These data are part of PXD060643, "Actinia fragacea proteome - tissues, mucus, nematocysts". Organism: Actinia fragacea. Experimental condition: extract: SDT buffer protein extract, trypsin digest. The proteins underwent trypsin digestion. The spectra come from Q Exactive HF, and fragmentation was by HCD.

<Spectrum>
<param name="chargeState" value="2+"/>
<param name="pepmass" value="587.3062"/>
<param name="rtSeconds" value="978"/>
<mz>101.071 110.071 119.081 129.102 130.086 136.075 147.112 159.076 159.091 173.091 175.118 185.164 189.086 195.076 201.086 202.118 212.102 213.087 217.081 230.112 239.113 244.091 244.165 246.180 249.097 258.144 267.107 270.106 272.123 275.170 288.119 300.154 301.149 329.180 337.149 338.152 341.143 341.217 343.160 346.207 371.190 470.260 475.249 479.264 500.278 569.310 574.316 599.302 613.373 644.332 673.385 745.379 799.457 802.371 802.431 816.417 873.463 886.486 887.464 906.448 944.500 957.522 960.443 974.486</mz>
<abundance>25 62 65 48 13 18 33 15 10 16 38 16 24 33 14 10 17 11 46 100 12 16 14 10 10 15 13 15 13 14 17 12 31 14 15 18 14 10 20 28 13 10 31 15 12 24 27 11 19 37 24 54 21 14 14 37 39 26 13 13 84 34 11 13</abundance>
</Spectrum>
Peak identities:
m/z 129.102: y1-H2O
m/z 217.081: b2
m/z 957.522: y8
m/z 147.112: y1
m/z 886.486: y7
m/z 189.086: a2
m/z 799.457: y6
m/z 613.373: y5
m/z 288.119: b3
m/z 479.264: y8^2
m/z 270.106: b3-H2O
m/z 244.165: y2
m/z 130.086: y1-NH3
m/z 159.091: imm. W
m/z 470.260: y8-H2O^2
Sequence: SEASWNVRPK (0.99)
PTMs: none; Theoretical neutral mass: 1172.5938 Da; Precursor error: +3.4 ppm; Explained intensity: 23%; Cleavages seen: 6 of 9; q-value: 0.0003; Protein match: Actin-like protein 6A (LOC116286846, A0A6P8H1L2); Precursor neutral mass: 1172.598 Da; Specificity: one end was not made by the enzyme; Order not fixed by the main ion series: S1-E2, N6-R8